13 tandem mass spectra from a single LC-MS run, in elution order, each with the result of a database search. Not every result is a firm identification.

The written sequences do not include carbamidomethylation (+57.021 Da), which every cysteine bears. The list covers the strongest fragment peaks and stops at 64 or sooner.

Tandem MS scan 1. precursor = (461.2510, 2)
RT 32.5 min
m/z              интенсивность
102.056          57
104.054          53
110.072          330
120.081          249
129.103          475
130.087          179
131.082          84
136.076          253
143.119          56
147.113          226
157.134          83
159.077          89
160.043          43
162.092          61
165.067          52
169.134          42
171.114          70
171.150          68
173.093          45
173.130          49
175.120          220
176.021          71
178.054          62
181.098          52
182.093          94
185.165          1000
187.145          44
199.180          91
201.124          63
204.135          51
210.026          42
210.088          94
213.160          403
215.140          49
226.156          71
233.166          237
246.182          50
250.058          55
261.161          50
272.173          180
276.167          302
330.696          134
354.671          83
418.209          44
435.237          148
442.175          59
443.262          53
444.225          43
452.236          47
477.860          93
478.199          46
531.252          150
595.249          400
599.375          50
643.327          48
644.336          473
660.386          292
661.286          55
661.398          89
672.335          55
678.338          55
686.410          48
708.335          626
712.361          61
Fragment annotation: 104.054 Imm-M, 175.120 y1+, 185.165 a2+, 213.160 b2+, 276.167 y2+, 354.671 y6++, 452.236 parent-NH3++, 531.252 y5-CH4SO+, 595.249 y5+, 644.336 y6-CH4SO+, 708.335 y6+
Candidate: VLIGM(ox)DTR selected as M+1
Certainty: fairly confident
Also possible: nothing close

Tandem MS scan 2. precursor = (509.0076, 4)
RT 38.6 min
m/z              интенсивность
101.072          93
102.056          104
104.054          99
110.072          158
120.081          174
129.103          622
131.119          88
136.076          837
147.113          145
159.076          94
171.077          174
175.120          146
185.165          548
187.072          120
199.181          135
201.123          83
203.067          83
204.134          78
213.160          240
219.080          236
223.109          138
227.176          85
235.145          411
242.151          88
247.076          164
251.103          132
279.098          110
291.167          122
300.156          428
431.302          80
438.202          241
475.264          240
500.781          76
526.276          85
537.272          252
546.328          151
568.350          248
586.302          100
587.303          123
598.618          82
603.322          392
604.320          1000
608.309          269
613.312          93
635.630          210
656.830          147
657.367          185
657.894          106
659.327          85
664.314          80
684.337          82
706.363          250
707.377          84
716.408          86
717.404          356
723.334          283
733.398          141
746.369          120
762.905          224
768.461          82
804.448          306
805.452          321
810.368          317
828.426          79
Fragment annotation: 101.072 Imm-Q, 102.056 Imm-E, 104.054 Imm-M, 110.072 Imm-H, 129.103 y1-H2O+, 136.076 Imm-Y, 147.113 y1+, 235.145 a2+, 431.302 y4+, 546.328 y5+, 613.312 y11++, 656.830 y12++, 706.363 y13++, 762.905 y14++, 828.426 y15++
Candidate: VYDMIVSHGVEEQN(deam)GVKK
Certainty: fairly confident
Also possible: nothing close

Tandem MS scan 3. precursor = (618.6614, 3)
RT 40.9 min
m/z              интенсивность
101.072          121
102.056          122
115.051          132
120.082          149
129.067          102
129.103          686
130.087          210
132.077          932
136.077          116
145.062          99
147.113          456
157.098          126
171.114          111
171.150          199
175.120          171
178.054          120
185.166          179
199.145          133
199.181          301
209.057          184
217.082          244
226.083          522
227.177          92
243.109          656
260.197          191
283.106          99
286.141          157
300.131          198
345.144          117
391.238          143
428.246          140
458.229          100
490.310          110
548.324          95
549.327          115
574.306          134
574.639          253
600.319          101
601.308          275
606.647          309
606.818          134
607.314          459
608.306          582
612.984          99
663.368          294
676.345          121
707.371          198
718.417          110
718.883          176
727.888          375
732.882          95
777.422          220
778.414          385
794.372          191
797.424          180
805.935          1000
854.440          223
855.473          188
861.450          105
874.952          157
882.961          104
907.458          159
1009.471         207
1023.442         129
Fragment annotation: 101.072 Imm-Q, 102.056 Imm-E, 129.103 y1-H2O+, 130.087 y1-NH3+, 147.113 y1+, 226.083 b2-NH3+, 243.109 b2+, 260.197 y2+, 283.106 b3-NH3+, 286.141 internal GVE, 300.131 b3+, 391.238 y3+, 428.246 y7++, 490.310 y4+, 663.368 y11++, 718.417 y6+, 718.883 y12-H2O++, 727.888 y12++, 777.422 y13++, 797.424 y14-NH3++, 805.935 y14++, 855.473 y7+, 861.450 y15-NH3++
Candidate: NQGVEINDKHVEVMIK selected as M+1
Certainty: confident
Also possible: nothing close

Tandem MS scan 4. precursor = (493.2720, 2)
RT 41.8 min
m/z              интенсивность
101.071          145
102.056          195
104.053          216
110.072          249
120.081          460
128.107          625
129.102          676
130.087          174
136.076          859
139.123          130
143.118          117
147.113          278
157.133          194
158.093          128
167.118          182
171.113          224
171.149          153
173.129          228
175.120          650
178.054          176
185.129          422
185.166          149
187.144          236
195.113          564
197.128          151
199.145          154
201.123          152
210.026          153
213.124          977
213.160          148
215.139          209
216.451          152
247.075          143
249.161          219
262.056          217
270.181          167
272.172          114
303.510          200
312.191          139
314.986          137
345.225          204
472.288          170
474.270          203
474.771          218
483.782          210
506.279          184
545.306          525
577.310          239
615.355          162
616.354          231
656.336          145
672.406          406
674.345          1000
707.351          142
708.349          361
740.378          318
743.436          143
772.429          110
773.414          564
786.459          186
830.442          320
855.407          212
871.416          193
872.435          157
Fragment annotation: 102.056 Imm-E, 128.107 a1+, 158.093 y1-NH3+, 175.120 y1+, 185.129 a2+, 195.113 b2-H2O+, 213.124 b2+, 312.191 b3+, 345.225 y3+, 474.270 y4+, 545.306 y5+, 656.336 y6-H2O+, 674.345 y6+, 773.414 y7+, 830.442 y8+
Candidate: (ac)-LGVEAEAVR
Certainty: fairly confident
Also possible: nothing close

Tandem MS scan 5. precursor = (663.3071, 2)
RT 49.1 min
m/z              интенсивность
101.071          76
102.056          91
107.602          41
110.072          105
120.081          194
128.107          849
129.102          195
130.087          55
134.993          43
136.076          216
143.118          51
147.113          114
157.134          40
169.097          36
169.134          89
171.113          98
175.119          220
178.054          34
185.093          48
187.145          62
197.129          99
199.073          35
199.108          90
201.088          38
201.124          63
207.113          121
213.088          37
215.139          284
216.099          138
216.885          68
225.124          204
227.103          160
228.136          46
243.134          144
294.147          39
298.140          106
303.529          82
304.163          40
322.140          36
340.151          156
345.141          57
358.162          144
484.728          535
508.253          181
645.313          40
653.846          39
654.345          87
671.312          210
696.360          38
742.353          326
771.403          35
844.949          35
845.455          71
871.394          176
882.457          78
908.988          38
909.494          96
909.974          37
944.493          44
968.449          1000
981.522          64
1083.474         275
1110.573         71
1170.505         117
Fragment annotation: 102.056 Imm-E, 120.081 Imm-F, 128.107 a1+, 136.076 Imm-Y, 175.119 y1+, 185.093 internal DP-CO, 199.108 internal PE-CO, 201.088 internal EA, 213.088 internal DP, 215.139 a2+, 225.124 b2-H2O+, 227.103 internal PE, 243.134 b2+, 298.140 internal PEA, 304.163 y2+, 340.151 b3-H2O+, 358.162 b3+, 484.728 y8++, 508.253 y4+, 671.312 y5+, 742.353 y6+, 871.394 y7+, 968.449 y8+, 1083.474 y9+, 1170.505 y10+
Candidate: (ac)-LSDPEAYGFER
Certainty: fairly confident
Also possible: nothing close

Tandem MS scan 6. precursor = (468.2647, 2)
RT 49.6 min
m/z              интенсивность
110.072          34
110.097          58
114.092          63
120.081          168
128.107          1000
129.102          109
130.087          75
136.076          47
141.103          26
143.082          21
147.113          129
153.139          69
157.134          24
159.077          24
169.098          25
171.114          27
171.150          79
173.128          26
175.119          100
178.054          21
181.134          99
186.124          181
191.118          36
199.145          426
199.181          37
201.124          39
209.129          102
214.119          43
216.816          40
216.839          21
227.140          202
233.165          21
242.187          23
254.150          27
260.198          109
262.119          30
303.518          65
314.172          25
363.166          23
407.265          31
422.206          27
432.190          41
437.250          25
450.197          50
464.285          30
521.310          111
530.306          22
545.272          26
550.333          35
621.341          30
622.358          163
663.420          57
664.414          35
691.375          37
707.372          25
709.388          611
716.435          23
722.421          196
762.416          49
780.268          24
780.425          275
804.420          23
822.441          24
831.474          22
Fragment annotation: 120.081 Imm-F, 128.107 a1+, 129.102 y1-H2O+, 130.087 y1-NH3+, 147.113 y1+, 159.077 internal AS, 199.145 a2+, 209.129 b2-H2O+, 227.140 b2+, 242.187 y2-H2O+, 260.198 y2+, 262.119 internal GGF, 314.172 b3+, 363.166 internal TGGF, 407.265 y3+, 464.285 y4+, 521.310 y5+, 622.358 y6+, 691.375 y7-H2O+, 709.388 y7+, 762.416 y8-H2O+, 780.425 y8+
Candidate: (ac)-LASTGGFLK
Certainty: leaning
Also possible: nothing close

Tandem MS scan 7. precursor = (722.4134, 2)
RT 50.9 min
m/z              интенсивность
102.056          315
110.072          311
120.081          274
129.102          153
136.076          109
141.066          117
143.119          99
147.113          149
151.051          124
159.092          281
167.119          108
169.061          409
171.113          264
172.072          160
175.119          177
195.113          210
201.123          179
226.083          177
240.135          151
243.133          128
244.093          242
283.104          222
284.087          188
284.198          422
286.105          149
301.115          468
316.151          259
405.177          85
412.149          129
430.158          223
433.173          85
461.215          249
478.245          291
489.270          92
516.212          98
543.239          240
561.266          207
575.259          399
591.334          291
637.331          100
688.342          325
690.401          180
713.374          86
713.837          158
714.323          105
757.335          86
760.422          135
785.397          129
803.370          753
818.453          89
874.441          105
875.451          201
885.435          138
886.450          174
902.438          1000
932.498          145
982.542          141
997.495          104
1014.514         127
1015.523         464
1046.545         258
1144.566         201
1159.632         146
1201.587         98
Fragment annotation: 143.119 a2+, 171.113 b2+, 175.119 y1+, 284.198 b3+, 461.215 y4-NH3+, 478.245 y4+, 591.334 y5+, 690.401 y6+, 818.453 y7+, 932.498 y8+, 982.542 y9-CH4SO+, 1046.545 y9+, 1159.632 y10+
Candidate: VAILNNQVLGM(ox)VR selected as M+1
Certainty: confident
Also possible: nothing close

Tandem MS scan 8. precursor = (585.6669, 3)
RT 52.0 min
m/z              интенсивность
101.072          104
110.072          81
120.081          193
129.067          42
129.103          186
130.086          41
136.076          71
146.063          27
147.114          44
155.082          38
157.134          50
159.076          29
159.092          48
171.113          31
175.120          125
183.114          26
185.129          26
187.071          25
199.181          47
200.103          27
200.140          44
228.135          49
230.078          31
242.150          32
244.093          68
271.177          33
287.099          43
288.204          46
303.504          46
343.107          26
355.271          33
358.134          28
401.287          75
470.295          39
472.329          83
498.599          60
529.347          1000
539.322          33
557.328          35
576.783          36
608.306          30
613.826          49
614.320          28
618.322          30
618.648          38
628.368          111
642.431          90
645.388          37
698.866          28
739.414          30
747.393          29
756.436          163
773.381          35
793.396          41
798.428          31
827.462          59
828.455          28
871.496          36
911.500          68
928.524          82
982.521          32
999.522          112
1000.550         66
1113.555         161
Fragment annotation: nothing assigned
Candidate: not identified

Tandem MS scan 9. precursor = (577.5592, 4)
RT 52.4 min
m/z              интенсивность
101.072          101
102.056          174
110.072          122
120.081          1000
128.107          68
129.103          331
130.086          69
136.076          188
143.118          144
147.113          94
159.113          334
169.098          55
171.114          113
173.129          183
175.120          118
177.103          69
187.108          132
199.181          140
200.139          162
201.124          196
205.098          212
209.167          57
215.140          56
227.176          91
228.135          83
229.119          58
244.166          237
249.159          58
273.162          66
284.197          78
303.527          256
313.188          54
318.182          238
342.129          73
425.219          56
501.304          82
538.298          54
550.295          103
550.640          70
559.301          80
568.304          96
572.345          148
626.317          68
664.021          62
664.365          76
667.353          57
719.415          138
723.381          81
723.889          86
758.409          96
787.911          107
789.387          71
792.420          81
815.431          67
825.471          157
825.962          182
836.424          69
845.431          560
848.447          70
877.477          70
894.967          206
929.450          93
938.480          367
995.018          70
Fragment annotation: nothing assigned
Candidate: unassigned

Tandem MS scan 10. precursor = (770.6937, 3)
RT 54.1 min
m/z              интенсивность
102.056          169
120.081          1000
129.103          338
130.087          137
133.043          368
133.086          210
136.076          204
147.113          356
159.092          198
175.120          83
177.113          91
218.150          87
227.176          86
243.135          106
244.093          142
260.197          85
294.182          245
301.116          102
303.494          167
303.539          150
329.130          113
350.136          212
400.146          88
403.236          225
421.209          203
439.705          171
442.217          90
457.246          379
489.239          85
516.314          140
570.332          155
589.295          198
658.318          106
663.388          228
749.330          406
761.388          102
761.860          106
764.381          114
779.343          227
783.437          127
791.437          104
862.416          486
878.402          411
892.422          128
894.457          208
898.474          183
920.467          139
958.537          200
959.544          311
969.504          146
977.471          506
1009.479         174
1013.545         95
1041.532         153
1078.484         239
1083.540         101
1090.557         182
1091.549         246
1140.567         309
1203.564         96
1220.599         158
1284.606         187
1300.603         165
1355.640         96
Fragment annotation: 102.056 Imm-E, 120.081 Imm-F, 129.103 y1-H2O+, 130.087 y1-NH3+, 133.043 Imm-C(cam), 136.076 Imm-Y, 147.113 y1+, 294.182 y2+, 301.116 internal NAD, 329.130 internal PAC, 421.209 b3+, 457.246 y3+, 570.332 y4+, 589.295 b5+, 749.330 b6+, 783.437 y6+, 862.416 b7+, 898.474 y7+, 969.504 y8+, 1009.479 b8+, 1083.540 y9+, 1140.567 y10+, 1300.603 y11+
Candidate: KYEPACIFCGNADNVIYFK selected as M+1
Certainty: fairly confident
Also possible: nothing close

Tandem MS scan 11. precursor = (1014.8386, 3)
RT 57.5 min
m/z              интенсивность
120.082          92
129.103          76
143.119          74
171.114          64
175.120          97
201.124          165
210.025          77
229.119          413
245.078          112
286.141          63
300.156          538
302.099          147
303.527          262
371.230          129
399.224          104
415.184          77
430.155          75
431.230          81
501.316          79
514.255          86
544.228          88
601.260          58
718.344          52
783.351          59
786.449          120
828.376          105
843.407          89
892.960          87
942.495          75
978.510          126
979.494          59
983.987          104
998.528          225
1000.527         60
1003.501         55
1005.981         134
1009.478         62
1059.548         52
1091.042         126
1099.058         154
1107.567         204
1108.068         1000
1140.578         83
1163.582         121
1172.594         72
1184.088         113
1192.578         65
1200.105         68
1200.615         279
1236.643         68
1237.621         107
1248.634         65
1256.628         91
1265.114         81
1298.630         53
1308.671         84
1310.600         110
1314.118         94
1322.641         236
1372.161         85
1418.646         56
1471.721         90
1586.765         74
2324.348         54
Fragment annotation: nothing assigned
Candidate: not identified

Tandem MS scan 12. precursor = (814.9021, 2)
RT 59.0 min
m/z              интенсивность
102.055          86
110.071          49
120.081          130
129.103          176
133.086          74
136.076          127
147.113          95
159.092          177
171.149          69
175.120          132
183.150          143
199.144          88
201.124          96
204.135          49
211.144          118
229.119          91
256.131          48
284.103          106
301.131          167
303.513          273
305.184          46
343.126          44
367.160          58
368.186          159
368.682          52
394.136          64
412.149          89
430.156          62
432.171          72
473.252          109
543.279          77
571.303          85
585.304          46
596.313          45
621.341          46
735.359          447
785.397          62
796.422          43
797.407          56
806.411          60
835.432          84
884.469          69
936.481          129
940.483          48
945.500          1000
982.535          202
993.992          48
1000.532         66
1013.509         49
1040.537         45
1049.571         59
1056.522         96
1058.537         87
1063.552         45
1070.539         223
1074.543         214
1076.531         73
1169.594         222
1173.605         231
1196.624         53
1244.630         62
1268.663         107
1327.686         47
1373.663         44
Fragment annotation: 120.081 Imm-F, 129.103 y1-H2O+, 147.113 y1+, 159.092 Imm-W, 204.135 y2+, 284.103 b2-NH3+, 301.131 b2+, 305.184 y3+, 432.171 b3+, 835.432 y8+, 936.481 y9+, 1049.571 y10+, 1196.624 y11+, 1327.686 y12+
Candidate: WNMFLTGQTMITGK selected as M+1
Certainty: confident
Also possible: nothing close

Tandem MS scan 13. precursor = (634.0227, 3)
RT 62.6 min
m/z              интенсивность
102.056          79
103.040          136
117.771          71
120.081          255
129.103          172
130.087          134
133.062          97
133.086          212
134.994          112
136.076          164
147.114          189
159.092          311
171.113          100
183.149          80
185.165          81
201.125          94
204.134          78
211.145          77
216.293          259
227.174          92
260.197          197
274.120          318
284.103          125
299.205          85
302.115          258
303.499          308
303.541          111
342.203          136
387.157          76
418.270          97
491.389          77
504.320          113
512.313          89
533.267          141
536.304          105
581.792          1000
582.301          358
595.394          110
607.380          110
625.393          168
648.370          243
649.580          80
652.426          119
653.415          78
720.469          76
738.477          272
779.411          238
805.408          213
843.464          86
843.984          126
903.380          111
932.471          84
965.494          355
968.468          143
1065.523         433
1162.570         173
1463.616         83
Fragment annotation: 102.056 Imm-E, 120.081 Imm-F, 129.103 y1-H2O+, 130.087 y1-NH3+, 136.076 Imm-Y, 147.114 y1+, 183.149 internal LP-CO, 211.145 internal LP, 227.174 internal LI, 260.197 y2+, 342.203 internal DLI, 418.270 b7++, 512.313 b4+, 533.267 y9++, 536.304 y4+, 581.792 y10++, 607.380 b5-H2O+, 625.393 b5+, 720.469 b6-H2O+, 738.477 b6+, 805.408 y7+, 968.468 y8+, 1065.523 y9+, 1162.570 y10+
Candidate: (ac)-LKDLILPPYGPDFELK
Certainty: leaning
Also possible: nothing close

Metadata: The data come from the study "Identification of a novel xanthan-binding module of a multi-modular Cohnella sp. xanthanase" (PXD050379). The origin of the sample is Cohnella sp. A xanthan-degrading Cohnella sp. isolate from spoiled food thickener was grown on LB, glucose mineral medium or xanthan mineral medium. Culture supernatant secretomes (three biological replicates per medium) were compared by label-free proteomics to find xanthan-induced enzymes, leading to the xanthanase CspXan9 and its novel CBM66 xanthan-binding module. Sample conditions: strain: 56 VKM B-36720; genome: JAZDQE000000000; material: culture supernatant (secretome); extract: in-gel tryptic digest. Enzyme used for proteolysis: trypsin. Acquisition details: instrument Q Exactive HF, fragmentation HCD.